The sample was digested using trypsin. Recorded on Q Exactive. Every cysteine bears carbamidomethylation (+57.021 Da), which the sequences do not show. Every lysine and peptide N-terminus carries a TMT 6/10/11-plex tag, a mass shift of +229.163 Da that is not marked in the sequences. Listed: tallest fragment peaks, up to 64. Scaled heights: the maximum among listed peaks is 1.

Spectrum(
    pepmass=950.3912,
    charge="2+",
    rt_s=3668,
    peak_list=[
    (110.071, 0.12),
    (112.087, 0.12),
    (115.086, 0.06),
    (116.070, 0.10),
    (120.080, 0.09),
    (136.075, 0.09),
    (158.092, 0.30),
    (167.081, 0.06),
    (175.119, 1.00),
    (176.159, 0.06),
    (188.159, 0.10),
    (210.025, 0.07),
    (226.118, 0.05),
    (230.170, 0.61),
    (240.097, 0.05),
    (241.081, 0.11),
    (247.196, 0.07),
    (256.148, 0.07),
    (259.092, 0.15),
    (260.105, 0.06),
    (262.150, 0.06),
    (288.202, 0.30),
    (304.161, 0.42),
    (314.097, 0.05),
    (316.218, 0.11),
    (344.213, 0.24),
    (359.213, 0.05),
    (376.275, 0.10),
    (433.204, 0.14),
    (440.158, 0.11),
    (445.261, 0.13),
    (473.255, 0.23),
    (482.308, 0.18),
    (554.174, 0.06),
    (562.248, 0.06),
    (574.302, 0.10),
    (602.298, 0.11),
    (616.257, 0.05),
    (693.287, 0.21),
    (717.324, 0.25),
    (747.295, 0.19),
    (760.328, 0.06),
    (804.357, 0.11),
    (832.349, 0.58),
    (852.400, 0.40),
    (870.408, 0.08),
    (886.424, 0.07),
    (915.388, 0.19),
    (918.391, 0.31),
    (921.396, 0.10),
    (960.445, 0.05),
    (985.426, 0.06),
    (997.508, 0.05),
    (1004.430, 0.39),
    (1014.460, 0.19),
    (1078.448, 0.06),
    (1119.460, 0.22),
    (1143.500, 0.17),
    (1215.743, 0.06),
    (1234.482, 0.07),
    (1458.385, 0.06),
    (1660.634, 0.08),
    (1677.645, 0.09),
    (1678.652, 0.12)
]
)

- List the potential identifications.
  NEEDDM(+15.99)VEMEEER 99%

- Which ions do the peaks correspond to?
  112.09 [imm. R-NH3] | 158.09 [y1-NH3] | 175.12 [y1] | 230.17 [intact tag] | 241.08 [int EE-H2O] | 259.09 [int EE] | 304.16 [y2] | 316.22 [a1] | 344.21 [b1] | 433.20 [y3] | 445.26 [a2] | 473.26 [b2] | 562.25 [y4] | 574.30 [a3] | 602.30 [b3] | 693.29 [y5] | 717.32 [b4] | 804.36 [a5] | 832.35 [b5] | 915.39 [b6-CH4SO] | 918.39 [precursor-CH4SO++] | 921.40 [y7] | 1004.43 [y8-CH4SO] | 1014.46 [b7-CH4SO] | 1078.45 [b7] | 1119.46 [y9-CH4SO] | 1143.50 [b8-CH4SO] | 1234.48 [y10-CH4SO]

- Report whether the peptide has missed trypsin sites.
  None present.

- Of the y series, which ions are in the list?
  y1, y2, y3, y4, y5 and y7.

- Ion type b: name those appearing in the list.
  b1, b2, b3, b4, b5 and b7.